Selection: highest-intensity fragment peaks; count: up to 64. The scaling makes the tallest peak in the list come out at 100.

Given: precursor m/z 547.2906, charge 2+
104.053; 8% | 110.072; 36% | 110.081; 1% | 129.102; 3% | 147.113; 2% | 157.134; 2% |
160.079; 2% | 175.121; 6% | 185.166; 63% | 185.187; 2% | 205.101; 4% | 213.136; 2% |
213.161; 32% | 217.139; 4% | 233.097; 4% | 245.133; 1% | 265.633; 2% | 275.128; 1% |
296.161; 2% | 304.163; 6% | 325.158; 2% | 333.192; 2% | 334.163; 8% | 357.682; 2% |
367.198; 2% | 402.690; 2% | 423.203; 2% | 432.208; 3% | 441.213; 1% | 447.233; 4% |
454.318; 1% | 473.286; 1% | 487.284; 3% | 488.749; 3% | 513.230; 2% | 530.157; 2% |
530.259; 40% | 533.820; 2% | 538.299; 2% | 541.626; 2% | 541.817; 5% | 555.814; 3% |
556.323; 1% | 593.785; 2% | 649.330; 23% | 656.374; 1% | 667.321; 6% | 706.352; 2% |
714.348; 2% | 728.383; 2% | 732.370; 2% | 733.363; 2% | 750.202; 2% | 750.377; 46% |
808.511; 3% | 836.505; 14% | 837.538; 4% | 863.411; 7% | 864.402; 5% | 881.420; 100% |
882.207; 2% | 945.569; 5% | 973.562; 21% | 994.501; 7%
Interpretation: VIMTTTNGTR
Conf.: firm
Modifications: none | Elemental formula: C44H80N14O16S | Monoisotopic mass: 1092.5597 Da | Matched intensity: 60% | From protein: Probable 2-phosphosulfolactate phosphatase (comB, A0A8S0Y060) | Location: 125-134 | Taxon: Acididesulfobacillus acetoxydans | Precursor neutral mass: 1092.567 Da | Order not fixed by the main ion series: G8-T9
Assignments:
immonium M 104.053
y1+ 175.121
a2+ 185.166
int MT-CO 205.101
b2+ 213.161
int IM-CO 217.139
int MT 233.097
int IM 245.133
y3+ 333.192
y8-H2O++ 432.208
y8++ 441.213
y4+ 447.233
y9-H2O++ 488.749
y6+ 649.330
y7-H2O+ 732.370
y7+ 750.377
y8-H2O+ 863.411
y8+ 881.420
y9+ 994.501
Probable co-eluting peptide: ALLRPVGEHHPEER, 3+, precursor 547.30. Ions: y2+ 304.163, b4+ 454.318, y4+ 530.259, y5+ 667.321, b8+ 836.505, b9+ 973.562

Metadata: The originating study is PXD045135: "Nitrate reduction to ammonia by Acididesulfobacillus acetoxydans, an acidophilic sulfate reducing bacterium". Origin (species): Acididesulfobacillus acetoxydans. Sample conditions: strain: DSM 29876; material: cells; medium: anoxic basal medium with glycerol and yeast extract; time: mid-exponential phase; treatment: sulfate as electron acceptor (20 mM sulfate). Digestion enzyme: trypsin. Spectra from Orbitrap Exploris 480, fragmentation method HCD.